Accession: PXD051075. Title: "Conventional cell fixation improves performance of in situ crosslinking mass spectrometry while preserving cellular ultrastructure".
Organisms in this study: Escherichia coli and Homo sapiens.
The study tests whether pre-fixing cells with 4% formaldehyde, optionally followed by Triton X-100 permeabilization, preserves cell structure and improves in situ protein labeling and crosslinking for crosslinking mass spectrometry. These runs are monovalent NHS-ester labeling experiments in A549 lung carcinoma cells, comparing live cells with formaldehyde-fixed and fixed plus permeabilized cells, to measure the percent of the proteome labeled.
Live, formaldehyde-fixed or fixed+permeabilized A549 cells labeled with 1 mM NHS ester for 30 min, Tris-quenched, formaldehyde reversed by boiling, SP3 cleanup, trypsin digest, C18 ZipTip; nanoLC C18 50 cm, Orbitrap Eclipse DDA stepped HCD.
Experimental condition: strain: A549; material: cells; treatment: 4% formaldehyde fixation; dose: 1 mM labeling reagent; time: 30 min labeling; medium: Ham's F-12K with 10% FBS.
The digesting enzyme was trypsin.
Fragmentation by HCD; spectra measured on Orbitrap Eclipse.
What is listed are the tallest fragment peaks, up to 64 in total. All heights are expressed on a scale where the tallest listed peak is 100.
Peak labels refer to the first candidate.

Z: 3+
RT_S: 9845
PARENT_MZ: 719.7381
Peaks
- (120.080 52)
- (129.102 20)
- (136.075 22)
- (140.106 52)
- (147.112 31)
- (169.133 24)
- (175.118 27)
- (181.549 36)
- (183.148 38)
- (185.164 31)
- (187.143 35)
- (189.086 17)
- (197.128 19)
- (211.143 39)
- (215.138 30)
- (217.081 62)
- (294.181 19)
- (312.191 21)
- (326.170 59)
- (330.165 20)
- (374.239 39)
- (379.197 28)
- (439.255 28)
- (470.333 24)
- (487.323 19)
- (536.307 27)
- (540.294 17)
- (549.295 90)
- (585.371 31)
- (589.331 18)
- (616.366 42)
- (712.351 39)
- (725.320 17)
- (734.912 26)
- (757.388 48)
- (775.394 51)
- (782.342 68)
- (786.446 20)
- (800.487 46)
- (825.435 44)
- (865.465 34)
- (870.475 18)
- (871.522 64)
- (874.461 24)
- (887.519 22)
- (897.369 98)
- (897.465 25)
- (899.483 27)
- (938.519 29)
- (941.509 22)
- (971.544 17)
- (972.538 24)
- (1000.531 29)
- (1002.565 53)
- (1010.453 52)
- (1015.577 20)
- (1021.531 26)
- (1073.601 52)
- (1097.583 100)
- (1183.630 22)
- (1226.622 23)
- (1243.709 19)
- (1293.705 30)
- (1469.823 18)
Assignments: y1-H2O 129.102 | immonium Y 136.075 | y1 147.112 | a2 187.143 | b2-H2O 197.128 | b2 215.138 | b3-H2O 294.181 | b3 312.191 | y4 374.239 | y5 487.323 | y6 616.366 | y14^2 734.912 | b7 786.446 | y7 800.487 | y8 871.522 | b8-NH3 897.465 | y9 1002.565 | y10 1073.601 | y12 1243.709
Best candidate: LTPITYPQGLAMAK(+56.03)EIGAVK, probability 0.90
Formula: C99H165N23O28S
Monoisotopic mass: 2156.1915 Da
Mass error: +0.4 ppm
Share of listed intensity explained: 27%
Bond coverage: 13 of 19
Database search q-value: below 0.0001
Protein match: Ras-related C3 botulinum toxin substrate 1 (RAC1, P63000)
Residues: 134-153
Observed mass: 2156.192 Da
Residues the ladder does not order: L1-T2, I4-Y6, G9-L10, G17-V19